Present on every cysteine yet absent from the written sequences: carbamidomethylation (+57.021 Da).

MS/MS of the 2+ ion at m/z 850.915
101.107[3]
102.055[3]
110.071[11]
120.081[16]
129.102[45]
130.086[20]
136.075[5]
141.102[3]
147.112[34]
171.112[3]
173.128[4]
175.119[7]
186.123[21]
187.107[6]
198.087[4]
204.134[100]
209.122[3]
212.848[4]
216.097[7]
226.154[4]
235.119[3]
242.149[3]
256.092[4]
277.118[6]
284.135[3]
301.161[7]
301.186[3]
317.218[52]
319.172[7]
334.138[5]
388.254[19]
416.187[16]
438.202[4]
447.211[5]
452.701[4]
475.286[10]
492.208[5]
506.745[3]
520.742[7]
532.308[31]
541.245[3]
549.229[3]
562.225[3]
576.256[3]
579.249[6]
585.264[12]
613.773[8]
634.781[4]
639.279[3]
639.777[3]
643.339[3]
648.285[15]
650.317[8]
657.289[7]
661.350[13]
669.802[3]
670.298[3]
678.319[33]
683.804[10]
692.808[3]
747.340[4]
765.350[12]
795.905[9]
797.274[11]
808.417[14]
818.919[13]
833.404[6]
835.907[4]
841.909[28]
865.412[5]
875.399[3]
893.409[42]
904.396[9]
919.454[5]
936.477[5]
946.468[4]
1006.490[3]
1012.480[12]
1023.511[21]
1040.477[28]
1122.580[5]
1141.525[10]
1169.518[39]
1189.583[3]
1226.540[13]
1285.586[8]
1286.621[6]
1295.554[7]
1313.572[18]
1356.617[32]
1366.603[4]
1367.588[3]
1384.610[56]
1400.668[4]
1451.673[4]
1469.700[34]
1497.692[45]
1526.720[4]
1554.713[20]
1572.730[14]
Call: SGRDYVSQFEGSALGK - 99%
Monoisotopic mass: 1699.8166 Da
Backbone bonds with an ion: 13 of 15
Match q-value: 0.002
Species: Homo sapiens
Precursor neutral mass: 1699.815 Da
Specificity: one end was not made by the enzyme
Fragment ions: 101.107 [Imm-K] | 102.055 [Imm-E] | 120.081 [Imm-F] | 129.102 [y1-H2O+] | 130.086 [y1-NH3+] | 136.075 [Imm-Y] | 147.112 [y1+] | 171.112 [int. LG] | 186.123 [y2-H2O+] | 187.107 [y2-NH3+] | 198.087 [int. SQ-H2O] | 204.134 [y2+] | 216.097 [int. SQ] | 242.149 [int. ALG] | 277.118 [int. FE] | 284.135 [b3-NH3+] | 301.161 [b3+] | 317.218 [y3+] | 334.138 [int. FEG] | 388.254 [y4+] | 416.187 [b4+] | 438.202 [b8-H2O++] | 447.211 [b8++] | 475.286 [y5+] | 492.208 [int. SQFE] | 520.742 [b9++] | 532.308 [y6+] | 562.225 [b5-NH3+] | 576.256 [b10-H2O++] | 579.249 [b5+] | 585.264 [b10++] | 613.773 [b11++] | 643.339 [y7-H2O+] | 648.285 [b12-H2O++] | 657.289 [b12++] | 661.350 [y7+] | 678.319 [b6+] | 683.804 [b13-H2O++] | 692.808 [b13++] | 747.340 [b7-H2O+] | 765.350 [b7+] | 808.417 [y8+] | 841.909 [prec-H2O++] | 865.412 [a8+] | 875.399 [b8-H2O+] | 893.409 [b8+] | 919.454 [y9-NH3+] | 936.477 [y9+] | 1006.490 [y10-NH3+] | 1012.480 [a9+] | 1023.511 [y10+] | 1040.477 [b9+] | 1122.580 [y11+] | 1141.525 [a10+] | 1169.518 [b10+] | 1226.540 [b11+] | 1285.586 [a12+] | 1295.554 [b12-H2O+] | 1313.572 [b12+] | 1356.617 [a13+] | 1366.603 [b13-H2O+] | 1367.588 [b13-NH3+] | 1384.610 [b13+] | 1400.668 [y13+] | 1469.700 [a14+] | 1497.692 [b14+] | 1526.720 [a15+] | 1554.713 [b15+]

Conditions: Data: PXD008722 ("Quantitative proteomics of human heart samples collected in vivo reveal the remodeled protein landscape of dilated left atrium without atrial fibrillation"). Sample source (organism): Homo sapiens. Sample conditions: material: right atrium biopsy; clinical group: mitral valve regurgitation; fraction: 11. The peptides result from digestion with trypsin. Mass spectrometer Q Exactive, fragmentation HCD.